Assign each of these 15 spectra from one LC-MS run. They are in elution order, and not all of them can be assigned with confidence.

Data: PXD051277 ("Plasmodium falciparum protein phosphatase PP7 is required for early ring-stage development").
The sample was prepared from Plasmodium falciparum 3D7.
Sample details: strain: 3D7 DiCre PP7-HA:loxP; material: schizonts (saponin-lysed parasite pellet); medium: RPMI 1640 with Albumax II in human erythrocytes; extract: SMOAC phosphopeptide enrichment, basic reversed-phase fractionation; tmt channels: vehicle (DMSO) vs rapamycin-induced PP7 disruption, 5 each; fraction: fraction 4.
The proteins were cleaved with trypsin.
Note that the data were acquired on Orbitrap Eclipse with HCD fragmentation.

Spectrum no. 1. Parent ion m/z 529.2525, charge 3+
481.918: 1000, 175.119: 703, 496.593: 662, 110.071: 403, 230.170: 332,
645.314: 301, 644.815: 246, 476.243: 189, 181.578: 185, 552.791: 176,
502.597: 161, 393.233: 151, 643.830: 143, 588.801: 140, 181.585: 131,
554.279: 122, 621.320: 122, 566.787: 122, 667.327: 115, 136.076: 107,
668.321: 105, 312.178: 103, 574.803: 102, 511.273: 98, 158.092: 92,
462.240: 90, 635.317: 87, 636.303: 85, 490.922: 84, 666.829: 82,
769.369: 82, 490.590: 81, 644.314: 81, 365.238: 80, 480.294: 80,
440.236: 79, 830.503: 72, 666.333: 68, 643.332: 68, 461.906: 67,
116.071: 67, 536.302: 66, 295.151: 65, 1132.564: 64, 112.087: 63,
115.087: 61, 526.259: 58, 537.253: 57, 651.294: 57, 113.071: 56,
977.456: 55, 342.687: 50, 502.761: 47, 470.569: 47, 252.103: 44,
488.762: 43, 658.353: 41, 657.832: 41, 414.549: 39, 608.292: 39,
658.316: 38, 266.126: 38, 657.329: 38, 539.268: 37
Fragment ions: 175.119 y1, 312.178 y2, 440.236 y3, 554.279 y4, 668.321 y5, 769.369 y6, 393.233 b1, 158.092 y1-NH3, 295.151 y2-NH3, 537.253 y4-NH3, 651.294 y5-NH3, 588.801 b8-H3PO4²⁺, 657.329 b9-H3PO4²⁺, 365.238 a1, 496.593 parent-H3PO4³⁺, 110.071 imm H, 112.087 imm R-NH3, 136.076 imm Y, 230.170 cleaved tag, 657.832 b9-H3PO4²⁺ iso1
Call: [+229.1629]-YTS[+79.9663]RTNNQHR
ID confidence: 65%
Alternative assignments: [+229.1629]-YT[+79.9663]SRTNNQHR (35%)

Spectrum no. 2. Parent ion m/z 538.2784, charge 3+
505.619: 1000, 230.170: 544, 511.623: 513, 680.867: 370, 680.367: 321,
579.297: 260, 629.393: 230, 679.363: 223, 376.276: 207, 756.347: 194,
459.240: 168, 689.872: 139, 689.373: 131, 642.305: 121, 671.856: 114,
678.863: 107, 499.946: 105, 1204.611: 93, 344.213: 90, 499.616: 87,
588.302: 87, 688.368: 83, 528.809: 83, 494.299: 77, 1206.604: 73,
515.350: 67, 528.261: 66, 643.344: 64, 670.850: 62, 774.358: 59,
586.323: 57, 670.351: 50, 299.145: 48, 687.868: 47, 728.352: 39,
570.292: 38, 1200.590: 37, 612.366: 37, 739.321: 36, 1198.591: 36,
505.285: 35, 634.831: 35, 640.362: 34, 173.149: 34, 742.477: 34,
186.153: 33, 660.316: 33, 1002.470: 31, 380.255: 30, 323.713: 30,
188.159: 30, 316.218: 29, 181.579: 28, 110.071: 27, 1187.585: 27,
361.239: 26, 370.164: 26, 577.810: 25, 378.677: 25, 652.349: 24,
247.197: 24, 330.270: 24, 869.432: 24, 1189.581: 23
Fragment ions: 376.276 y1, 323.713 y3²⁺, 380.255 y4²⁺, 494.299 y6²⁺, 344.213 b1, 459.240 b2, 515.350 y2-NH3, 629.393 y3-NH3, 742.477 y4-NH3, 528.809 y7-H3PO4²⁺, 586.323 y8-H3PO4²⁺, 528.261 b3-H3PO4, 642.305 b4-H3PO4, 756.347 b5-H3PO4, 869.432 b6-H3PO4, 570.292 b8-H3PO4²⁺, 316.218 a1, 505.619 parent-H3PO4³⁺, 230.170 cleaved tag
Call: [+229.1629]-NDS[+79.9663]NNINRK[+229.1629]
ID confidence: 99%

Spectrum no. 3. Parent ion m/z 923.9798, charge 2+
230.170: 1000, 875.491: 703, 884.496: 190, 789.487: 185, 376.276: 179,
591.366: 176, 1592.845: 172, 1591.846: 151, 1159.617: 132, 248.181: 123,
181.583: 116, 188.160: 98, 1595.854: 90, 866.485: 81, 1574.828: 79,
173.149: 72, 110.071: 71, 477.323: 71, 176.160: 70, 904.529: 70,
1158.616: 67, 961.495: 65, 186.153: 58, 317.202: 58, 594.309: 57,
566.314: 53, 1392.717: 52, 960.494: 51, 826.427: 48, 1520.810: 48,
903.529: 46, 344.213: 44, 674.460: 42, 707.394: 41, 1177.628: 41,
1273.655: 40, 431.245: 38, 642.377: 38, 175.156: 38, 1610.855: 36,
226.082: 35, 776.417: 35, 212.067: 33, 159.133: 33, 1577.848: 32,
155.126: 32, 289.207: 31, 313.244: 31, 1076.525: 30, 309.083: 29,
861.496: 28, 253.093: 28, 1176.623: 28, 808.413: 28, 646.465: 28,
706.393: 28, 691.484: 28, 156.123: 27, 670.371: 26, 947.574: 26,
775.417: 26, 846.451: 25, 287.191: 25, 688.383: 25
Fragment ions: 376.276 y1, 477.323 y2, 591.366 y3, 706.393 y4, 317.202 b1, 674.460 b2, 789.487 b3, 903.529 b4, 688.383 y4-H2O, 775.417 y5-H3PO4, 846.451 y6-H3PO4, 960.494 y7-H3PO4, 1158.616 b7-H3PO4, 289.207 a1, 646.465 a2, 230.170 cleaved tag
Call: [+229.1629]-SK[+229.1629]DNAS[+79.9663]DNTK[+229.1629]
ID confidence: 99%

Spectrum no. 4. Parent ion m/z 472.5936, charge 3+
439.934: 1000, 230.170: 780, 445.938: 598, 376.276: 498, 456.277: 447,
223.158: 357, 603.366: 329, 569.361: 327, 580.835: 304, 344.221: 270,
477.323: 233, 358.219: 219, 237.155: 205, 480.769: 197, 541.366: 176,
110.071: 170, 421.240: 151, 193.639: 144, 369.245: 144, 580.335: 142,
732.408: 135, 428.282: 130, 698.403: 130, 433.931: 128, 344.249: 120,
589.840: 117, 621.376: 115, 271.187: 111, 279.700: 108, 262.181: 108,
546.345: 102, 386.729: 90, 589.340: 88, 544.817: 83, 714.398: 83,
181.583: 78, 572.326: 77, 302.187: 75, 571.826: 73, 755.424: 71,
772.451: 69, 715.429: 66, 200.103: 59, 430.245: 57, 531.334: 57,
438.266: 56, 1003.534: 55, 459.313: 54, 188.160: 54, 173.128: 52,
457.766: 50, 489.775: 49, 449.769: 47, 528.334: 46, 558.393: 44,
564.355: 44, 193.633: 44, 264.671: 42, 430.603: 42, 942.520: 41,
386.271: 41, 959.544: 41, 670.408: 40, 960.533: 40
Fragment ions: 376.276 y1, 477.323 y2, 386.271 b1, 193.639 b1²⁺, 237.155 b2²⁺, 715.429 b4, 358.219 b4²⁺, 772.451 b5, 386.729 b5²⁺, 459.313 y2-H2O, 546.345 y3-H3PO4, 603.366 y4-H3PO4, 302.187 y4-H3PO4²⁺, 732.408 y5-H3PO4, 456.277 b2-NH3, 569.361 b3-NH3, 698.403 b4-NH3, 755.424 b5-NH3, 421.240 b6-H3PO4²⁺, 942.520 b7-H3PO4, 558.393 a3, 439.934 parent-H3PO4³⁺, 230.170 cleaved tag
Call: [+229.1629]-RSIEGS[+79.9663]TK[+229.1629]
ID confidence: 98%

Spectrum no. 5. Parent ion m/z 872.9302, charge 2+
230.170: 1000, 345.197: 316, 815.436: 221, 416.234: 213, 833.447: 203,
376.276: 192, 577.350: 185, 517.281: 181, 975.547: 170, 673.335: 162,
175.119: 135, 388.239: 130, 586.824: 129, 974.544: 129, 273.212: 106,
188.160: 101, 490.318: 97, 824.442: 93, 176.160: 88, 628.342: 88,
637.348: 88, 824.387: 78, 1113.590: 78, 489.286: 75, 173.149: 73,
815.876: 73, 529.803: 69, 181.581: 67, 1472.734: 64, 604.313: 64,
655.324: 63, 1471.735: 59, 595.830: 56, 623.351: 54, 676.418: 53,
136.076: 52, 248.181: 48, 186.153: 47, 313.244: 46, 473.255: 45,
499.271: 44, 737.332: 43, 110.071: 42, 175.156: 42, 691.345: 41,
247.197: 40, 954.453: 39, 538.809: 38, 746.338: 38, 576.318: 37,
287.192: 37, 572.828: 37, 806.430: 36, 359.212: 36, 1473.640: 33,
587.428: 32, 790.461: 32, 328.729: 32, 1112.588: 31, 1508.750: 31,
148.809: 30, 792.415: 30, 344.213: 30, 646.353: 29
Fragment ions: 376.276 y1, 490.318 y2, 577.350 y3, 676.418 y4, 790.461 y5, 974.544 y7, 345.197 b1, 416.234 b2, 517.281 b3, 604.313 b4, 499.271 b3-H2O, 673.335 b5-H3PO4, 388.239 a2, 489.286 a3, 576.318 a4, 230.170 cleaved tag
Call: [+229.1629]-DATSS[+79.9663]PSNVSNK[+229.1629]
ID confidence: 95%

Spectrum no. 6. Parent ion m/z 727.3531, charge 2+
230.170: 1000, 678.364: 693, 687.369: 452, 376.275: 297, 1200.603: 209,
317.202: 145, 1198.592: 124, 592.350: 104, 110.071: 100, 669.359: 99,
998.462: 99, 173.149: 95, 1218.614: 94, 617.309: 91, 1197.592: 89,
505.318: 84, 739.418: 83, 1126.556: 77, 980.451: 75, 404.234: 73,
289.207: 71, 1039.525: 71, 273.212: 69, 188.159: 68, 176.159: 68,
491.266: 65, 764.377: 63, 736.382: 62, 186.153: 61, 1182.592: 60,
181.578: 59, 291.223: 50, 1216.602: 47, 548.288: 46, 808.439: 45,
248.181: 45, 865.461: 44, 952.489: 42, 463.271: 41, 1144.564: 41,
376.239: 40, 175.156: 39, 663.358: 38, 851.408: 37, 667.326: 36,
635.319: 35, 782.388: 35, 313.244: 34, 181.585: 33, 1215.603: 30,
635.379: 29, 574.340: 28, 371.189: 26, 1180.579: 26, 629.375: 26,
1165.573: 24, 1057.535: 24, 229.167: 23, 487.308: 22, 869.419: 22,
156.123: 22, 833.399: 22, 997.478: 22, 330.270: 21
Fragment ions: 376.275 y1, 505.318 y2, 592.350 y3, 739.418 y4, 317.202 b1, 404.234 b2, 491.266 b3, 548.288 b4, 487.308 y2-H2O, 574.340 y3-H2O, 808.439 y5-H3PO4, 865.461 y6-H3PO4, 952.489 y7-H3PO4, 1039.525 y8-H3PO4, 617.309 b5-H3PO4, 764.377 b6-H3PO4, 851.408 b7-H3PO4, 980.451 b8-H3PO4, 289.207 a1, 376.239 a2, 463.271 a3, 678.364 parent-H3PO4²⁺, 230.170 cleaved tag
Call: [+229.1629]-SSSGS[+79.9663]FSEK[+229.1629]
ID confidence: 85%
Alternative assignments: [+229.1629]-SSSGSFS[+79.9663]EK[+229.1629] (10%)

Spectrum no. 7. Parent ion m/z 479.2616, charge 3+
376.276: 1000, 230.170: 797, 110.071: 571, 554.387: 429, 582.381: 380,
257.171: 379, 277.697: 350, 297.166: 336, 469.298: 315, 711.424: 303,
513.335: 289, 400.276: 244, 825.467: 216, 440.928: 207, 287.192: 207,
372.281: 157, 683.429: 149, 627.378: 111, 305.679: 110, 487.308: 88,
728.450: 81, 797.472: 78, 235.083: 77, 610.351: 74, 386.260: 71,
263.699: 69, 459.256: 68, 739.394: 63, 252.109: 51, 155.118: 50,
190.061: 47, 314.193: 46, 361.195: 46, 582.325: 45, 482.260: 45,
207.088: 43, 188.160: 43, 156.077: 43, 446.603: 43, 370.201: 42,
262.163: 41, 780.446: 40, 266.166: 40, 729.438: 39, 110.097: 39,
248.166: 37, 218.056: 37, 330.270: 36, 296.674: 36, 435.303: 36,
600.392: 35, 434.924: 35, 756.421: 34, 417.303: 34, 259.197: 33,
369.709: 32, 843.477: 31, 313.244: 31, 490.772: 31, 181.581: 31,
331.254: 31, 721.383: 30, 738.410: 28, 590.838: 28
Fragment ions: 376.276 y1, 513.335 y2, 257.171 y2²⁺, 627.378 y3, 314.193 y3²⁺, 756.421 y4, 287.192 b1, 400.276 b2, 610.351 y3-NH3, 305.679 y3-NH3²⁺, 738.410 y4-H2O, 739.394 y4-NH3, 369.709 y4-H2O²⁺, 370.201 y4-NH3²⁺, 469.298 b3-H3PO4, 582.381 b4-H3PO4, 711.424 b5-H3PO4, 825.467 b6-H3PO4, 259.197 a1, 372.281 a2, 446.603 parent-H3PO4³⁺, 252.109 int NH, 110.071 imm H, 230.170 cleaved tag
Call: [+229.1629]-GLS[+79.9663]LENHK[+229.1629]
ID confidence: 99%

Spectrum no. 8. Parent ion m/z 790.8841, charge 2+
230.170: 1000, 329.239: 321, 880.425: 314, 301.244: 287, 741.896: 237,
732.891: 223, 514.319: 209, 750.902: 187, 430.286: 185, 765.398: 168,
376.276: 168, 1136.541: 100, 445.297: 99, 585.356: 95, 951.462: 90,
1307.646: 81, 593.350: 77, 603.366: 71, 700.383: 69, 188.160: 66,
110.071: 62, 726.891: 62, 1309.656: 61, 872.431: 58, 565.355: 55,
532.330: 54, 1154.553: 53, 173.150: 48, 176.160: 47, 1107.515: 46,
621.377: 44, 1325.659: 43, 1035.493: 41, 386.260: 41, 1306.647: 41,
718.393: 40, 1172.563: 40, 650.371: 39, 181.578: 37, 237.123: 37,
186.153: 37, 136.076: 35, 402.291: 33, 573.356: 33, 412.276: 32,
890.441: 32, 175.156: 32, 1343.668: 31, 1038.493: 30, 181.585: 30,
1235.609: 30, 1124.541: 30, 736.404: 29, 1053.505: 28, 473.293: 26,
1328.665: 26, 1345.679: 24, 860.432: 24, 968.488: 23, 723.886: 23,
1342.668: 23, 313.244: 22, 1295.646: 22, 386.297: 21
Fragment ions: 376.276 y1, 329.239 b1, 430.286 b2, 593.350 b3, 650.371 b4, 765.398 b5, 880.425 b6, 951.462 b7, 1038.493 b8, 445.297 y2-H3PO4, 532.330 y3-H3PO4, 603.366 y4-H3PO4, 718.393 y5-H3PO4, 890.441 y7-H3PO4, 1053.505 y8-H3PO4, 1154.553 y9-H3PO4, 412.276 b2-H2O, 1107.515 b9-H3PO4, 301.244 a1, 402.291 a2, 565.355 a3, 741.896 parent-H3PO4²⁺, 136.076 imm Y, 230.170 cleaved tag
Call: [+229.1629]-VTYGDDASS[+79.9663]K[+229.1629]
ID confidence: 98%

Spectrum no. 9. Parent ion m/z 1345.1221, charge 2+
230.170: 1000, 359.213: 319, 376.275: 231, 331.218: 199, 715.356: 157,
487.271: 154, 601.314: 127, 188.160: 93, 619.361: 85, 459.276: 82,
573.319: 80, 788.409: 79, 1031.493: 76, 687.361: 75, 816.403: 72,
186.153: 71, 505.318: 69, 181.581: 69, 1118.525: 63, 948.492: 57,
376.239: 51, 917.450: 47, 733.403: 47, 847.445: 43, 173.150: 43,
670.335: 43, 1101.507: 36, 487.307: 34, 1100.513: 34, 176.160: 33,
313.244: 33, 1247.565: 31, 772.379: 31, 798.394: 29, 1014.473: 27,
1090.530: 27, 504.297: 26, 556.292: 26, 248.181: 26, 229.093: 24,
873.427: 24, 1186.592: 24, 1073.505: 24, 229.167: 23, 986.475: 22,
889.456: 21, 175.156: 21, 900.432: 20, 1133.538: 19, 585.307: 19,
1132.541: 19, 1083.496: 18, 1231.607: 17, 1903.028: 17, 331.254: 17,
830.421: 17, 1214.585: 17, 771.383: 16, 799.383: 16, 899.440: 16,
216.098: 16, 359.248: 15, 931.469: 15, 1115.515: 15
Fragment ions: 376.275 y1, 505.318 y2, 619.361 y3, 733.403 y4, 847.445 y5, 948.492 y6, 359.213 b1, 487.271 b2, 601.314 b3, 715.356 b4, 816.403 b5, 917.450 b6, 1031.493 b7, 1118.525 b8, 1231.607 b9, 359.248 y1-NH3, 487.307 y2-H2O, 830.421 y5-NH3, 931.469 y6-NH3, 1132.541 y8-H3PO4, 1247.565 y9-H3PO4, 798.394 b5-H2O, 799.383 b5-NH3, 899.440 b6-H2O, 900.432 b6-NH3, 1014.473 b7-NH3, 1100.513 b8-H2O, 1101.507 b8-NH3, 1214.585 b9-NH3, 331.218 a1, 459.276 a2, 573.319 a3, 687.361 a4, 788.409 a5, 889.456 a6, 1090.530 a8, 216.098 int NT, 229.093 int NN, 230.170 cleaved tag, 1133.538 y8-H3PO4 iso1
Call: [+229.1629]-EQNNTTNSLIDS[+79.9663]DTNNNEK[+229.1629]
ID confidence: 99%

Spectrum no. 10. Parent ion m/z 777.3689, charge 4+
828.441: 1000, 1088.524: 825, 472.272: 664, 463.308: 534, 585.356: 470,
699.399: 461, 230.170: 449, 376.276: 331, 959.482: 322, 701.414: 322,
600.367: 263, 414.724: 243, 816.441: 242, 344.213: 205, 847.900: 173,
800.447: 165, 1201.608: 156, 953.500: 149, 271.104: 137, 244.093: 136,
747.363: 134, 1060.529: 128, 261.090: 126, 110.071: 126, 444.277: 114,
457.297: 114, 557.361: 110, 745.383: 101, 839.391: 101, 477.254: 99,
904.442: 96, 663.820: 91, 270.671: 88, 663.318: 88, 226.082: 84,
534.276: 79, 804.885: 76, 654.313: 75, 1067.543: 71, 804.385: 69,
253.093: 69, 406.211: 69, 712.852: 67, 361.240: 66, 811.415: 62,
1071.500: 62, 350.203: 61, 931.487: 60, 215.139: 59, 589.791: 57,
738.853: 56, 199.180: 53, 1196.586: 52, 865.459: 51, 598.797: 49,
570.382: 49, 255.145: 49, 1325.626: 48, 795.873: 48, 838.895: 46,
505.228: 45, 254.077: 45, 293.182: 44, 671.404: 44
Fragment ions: 376.276 y1, 463.308 y2, 600.367 y3, 701.414 y4, 816.441 y5, 953.500 y6, 477.254 y6²⁺, 1067.543 y7, 534.276 y7²⁺, 1196.586 y8, 598.797 y8²⁺, 1325.626 y9, 663.318 y9²⁺, 712.852 y10²⁺, 344.213 b1, 472.272 b2, 585.356 b3, 699.399 b4, 828.441 b5, 959.482 b6, 1088.524 b7, 1201.608 b8, 589.791 y8-H2O²⁺, 654.313 y9-H2O²⁺, 747.363 y11-H3PO4²⁺, 804.385 y12-H3PO4²⁺, 847.900 y13-H3PO4²⁺, 904.442 y14-H3PO4²⁺, 811.415 b5-NH3, 1071.500 b7-NH3, 444.277 a2, 557.361 a3, 671.404 a4, 800.447 a5, 931.487 a6, 1060.529 a7, 226.082 int NE-H2O, 244.093 int NE, 253.093 int HD, 261.090 int EM, 110.071 imm H, 230.170 cleaved tag, 663.820 y9²⁺ iso1, 804.885 y12-H3PO4²⁺ iso1
Call: [+229.1629]-NQINEMEIISNS[+79.9663]VEENHDTHSK[+229.1629]
ID confidence: 95%

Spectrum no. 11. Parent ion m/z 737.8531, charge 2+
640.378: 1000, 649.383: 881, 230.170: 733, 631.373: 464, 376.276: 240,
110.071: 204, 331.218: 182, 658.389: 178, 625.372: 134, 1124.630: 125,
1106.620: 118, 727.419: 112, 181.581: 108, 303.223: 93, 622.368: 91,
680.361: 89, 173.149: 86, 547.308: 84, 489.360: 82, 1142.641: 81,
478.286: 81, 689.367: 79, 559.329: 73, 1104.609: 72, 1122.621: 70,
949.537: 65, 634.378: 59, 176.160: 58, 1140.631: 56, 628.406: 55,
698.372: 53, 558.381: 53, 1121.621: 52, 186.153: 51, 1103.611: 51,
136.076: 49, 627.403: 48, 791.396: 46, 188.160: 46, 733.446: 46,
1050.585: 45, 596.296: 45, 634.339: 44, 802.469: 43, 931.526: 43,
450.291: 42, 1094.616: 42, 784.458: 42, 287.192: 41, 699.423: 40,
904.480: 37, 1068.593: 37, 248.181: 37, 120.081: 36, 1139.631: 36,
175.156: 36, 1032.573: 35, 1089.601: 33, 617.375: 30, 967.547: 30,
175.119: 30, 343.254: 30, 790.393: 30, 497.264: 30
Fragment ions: 376.276 y1, 489.360 y2, 331.218 b1, 478.286 b2, 558.381 y3-H3PO4, 547.308 b3-H3PO4, 634.339 b4-H3PO4, 303.223 a1, 450.291 a2, 120.081 imm F, 230.170 cleaved tag
Call: [+229.1629]-TFS[+79.9663]SSS[+79.9663]LK[+229.1629]
ID confidence: 60%
Alternative assignments: [+229.1629]-TFSS[+79.9663]SS[+79.9663]LK[+229.1629] (10%); [+229.1629]-TFS[+79.9663]SS[+79.9663]SLK[+229.1629] (10%); [+229.1629]-TFSSS[+79.9663]S[+79.9663]LK[+229.1629] (5%); another sequence or form (15%)

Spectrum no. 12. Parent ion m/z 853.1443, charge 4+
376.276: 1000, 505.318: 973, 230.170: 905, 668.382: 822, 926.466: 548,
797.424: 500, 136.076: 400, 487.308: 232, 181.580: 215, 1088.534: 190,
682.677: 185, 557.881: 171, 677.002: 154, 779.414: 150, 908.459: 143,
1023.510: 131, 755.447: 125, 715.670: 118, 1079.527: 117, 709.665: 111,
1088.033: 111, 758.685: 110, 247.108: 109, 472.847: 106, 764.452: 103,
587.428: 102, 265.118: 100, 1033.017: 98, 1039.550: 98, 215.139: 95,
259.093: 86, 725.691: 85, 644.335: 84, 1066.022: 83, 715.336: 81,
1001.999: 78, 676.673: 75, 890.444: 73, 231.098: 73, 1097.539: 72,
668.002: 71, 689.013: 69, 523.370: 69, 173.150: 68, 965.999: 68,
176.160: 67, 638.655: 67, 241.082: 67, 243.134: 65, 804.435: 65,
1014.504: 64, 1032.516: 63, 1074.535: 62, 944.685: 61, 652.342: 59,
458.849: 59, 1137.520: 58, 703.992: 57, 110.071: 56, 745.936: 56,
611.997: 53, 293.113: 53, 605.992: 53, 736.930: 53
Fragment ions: 376.276 y1, 505.318 y2, 668.382 y3, 797.424 y4, 926.466 y5, 1039.550 y6, 587.428 b1, 944.685 b2, 472.847 b2²⁺, 523.370 b3²⁺, 487.308 y2-H2O, 779.414 y4-H2O, 908.459 y5-H2O, 557.881 b4-H3PO4²⁺, 215.139 int EI-CO, 231.098 int EE-CO, 241.082 int EE-H2O, 243.134 int EI, 259.093 int EE, 265.118 int EY-CO, 293.113 int EY, 136.076 imm Y, 230.170 cleaved tag
Call: [+229.1629]-K[+229.1629]K[+229.1629]TS[+79.9663]C[+57.0215]S[+79.9663]ENNDDDEIEEYEK[+229.1629]
ID confidence: 95%
Alternative assignments: [+229.1629]-K[+229.1629]K[+229.1629]T[+79.9663]SC[+57.0215]S[+79.9663]ENNDDDEIEEYEK[+229.1629] (5%)

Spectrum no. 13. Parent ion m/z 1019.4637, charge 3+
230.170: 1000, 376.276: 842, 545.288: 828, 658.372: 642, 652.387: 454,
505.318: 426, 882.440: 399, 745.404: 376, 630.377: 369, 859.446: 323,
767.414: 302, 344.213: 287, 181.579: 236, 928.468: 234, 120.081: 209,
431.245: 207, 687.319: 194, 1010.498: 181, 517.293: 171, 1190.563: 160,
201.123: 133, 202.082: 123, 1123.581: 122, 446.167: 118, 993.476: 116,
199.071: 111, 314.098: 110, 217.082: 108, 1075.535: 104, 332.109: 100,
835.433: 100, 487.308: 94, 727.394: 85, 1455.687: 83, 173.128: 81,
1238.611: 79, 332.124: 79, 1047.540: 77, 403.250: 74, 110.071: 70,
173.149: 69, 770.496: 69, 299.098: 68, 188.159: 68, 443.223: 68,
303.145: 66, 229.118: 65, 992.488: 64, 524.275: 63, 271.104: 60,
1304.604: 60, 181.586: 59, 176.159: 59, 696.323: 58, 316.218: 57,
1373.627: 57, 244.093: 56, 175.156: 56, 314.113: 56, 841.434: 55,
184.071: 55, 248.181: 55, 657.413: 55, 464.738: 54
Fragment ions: 376.276 y1, 505.318 y2, 652.387 y3, 767.414 y4, 882.440 y5, 1010.498 y6, 1123.581 y7, 1238.611 y8, 344.213 b1, 431.245 b2, 545.288 b3, 658.372 b4, 745.404 b5, 859.446 b6, 487.308 y2-H2O, 992.488 y6-H2O, 993.476 y6-NH3, 727.394 b5-H2O, 841.434 b6-H2O, 928.468 b7-H3PO4, 1075.535 b8-H3PO4, 1190.563 b9-H3PO4, 1304.604 b10-H3PO4, 316.218 a1, 403.250 a2, 517.293 a3, 630.377 a4, 173.128 int IS-CO, 184.071 int SN-H2O, 199.071 int DT-H2O, 201.123 int IS, 202.082 int SN, 217.082 int DT, 229.118 int LD, 244.093 int QD, 314.098 int DTD-H2O, 332.109 int DTD, 120.081 imm F, 230.170 cleaved tag
Call: [+229.1629]-NSNISNS[+79.9663]FDNSLDTDLQDDFEK[+229.1629]
ID confidence: 99%

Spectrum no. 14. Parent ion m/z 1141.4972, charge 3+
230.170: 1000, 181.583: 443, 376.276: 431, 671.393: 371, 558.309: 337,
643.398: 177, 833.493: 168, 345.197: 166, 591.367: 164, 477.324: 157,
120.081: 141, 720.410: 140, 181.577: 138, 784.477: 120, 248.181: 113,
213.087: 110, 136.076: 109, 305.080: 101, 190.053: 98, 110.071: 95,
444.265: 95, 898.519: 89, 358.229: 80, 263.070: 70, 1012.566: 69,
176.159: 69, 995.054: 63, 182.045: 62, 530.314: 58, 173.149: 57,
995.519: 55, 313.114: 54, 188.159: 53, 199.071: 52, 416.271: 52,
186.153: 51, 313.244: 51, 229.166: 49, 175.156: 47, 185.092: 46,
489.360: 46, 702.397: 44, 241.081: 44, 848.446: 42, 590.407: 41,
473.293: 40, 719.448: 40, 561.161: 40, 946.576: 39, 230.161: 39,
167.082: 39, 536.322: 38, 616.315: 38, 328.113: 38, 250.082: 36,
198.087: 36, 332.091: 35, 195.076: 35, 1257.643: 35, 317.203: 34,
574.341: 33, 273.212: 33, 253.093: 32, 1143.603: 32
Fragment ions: 376.276 y1, 477.324 y2, 591.367 y3, 720.410 y4, 833.493 y5, 946.576 y6, 345.197 b1, 444.265 b2, 558.309 b3, 671.393 b4, 784.477 b5, 898.519 b6, 1012.566 b7, 1143.603 b8, 1257.643 b9, 230.161 y2-H2O²⁺, 574.341 y3-NH3, 702.397 y4-H2O, 317.203 a1, 416.271 a2, 530.314 a3, 643.398 a4, 263.070 int DM[+15.9949], 120.081 imm F, 230.170 cleaved tag
Call: [+229.1629]-DVNLINNMNS[+79.9663]DMDFS[+79.9663]DDM[+15.9949]LLENTK[+229.1629]
ID confidence: 60%
Alternative assignments: [+229.1629]-DVNLINNMNS[+79.9663]DM[+15.9949]DFS[+79.9663]DDMLLENTK[+229.1629] (40%)

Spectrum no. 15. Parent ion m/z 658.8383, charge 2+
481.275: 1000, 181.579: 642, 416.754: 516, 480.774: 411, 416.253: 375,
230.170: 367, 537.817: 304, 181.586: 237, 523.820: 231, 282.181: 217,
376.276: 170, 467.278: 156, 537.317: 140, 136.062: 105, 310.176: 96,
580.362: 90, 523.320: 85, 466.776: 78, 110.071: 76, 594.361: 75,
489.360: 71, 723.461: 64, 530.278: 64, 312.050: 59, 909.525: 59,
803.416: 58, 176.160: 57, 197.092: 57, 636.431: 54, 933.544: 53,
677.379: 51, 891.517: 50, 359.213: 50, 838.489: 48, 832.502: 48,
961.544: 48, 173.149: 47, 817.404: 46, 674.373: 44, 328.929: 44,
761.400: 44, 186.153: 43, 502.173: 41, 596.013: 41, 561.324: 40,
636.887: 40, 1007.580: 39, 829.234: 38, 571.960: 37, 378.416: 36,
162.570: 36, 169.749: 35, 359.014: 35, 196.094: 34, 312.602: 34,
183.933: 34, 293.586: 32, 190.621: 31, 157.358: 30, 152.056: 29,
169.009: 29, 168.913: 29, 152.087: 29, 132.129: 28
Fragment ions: 376.276 y1, 489.360 y2, 636.431 y3, 723.461 y4, 838.489 y5, 909.525 y6, 891.517 y6-H2O, 197.092 b2-H3PO4, 310.176 b3-H3PO4, 230.170 cleaved tag
Call: [+42.0106]-AT[+79.9663]LADSFLK[+229.1629]
ID confidence: 90%